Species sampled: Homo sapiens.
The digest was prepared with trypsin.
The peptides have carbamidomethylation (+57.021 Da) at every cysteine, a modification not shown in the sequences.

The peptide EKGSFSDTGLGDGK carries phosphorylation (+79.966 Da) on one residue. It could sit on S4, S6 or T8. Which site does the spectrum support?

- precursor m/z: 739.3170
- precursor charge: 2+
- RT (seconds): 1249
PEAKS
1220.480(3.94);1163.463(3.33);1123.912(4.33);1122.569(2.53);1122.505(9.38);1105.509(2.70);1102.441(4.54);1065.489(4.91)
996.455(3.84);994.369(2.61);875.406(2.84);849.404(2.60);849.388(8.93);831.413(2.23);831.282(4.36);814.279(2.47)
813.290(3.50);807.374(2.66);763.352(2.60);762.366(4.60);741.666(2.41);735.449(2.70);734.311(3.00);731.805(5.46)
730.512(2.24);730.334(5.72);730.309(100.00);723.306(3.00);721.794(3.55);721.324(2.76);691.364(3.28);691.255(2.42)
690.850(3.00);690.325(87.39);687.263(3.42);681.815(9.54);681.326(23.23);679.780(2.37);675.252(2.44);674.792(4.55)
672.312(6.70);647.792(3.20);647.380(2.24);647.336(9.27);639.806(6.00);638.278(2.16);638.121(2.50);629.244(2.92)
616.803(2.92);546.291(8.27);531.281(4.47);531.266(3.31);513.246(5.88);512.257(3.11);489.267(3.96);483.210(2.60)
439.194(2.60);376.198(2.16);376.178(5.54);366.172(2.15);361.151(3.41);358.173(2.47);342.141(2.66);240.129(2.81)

The site is S4, and the peptide is written EKGS[Phospho]FSDTGLGDGK. Ion evidence (y9 at 849.388 and y10 at 996.455) fits S4, not S6. Compatible with y7 at 647.336, y8 at 762.366 and y9 at 849.388: S4. Not compatible: T8.

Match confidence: secure, 98%
Peaks accounted for: 358.173 (y4-H2O) | 376.178 (y4) | 489.267 (y5) | 531.266 (b5-H3PO4) | 546.291 (y6) | 629.244 (b5) | 647.336 (y7) | 674.792 (y13++) | 690.325 (prec-H3PO4++) | 730.309 (prec-H2O++) | 762.366 (y8) | 813.290 (b7-H2O) | 814.279 (b7-NH3) | 831.282 (b7) | 849.388 (y9) | 996.455 (y10) | 1065.489 (y11-H3PO4) | 1102.441 (b10) | 1122.505 (y12-H3PO4) | 1163.463 (y11) | 1220.480 (y12)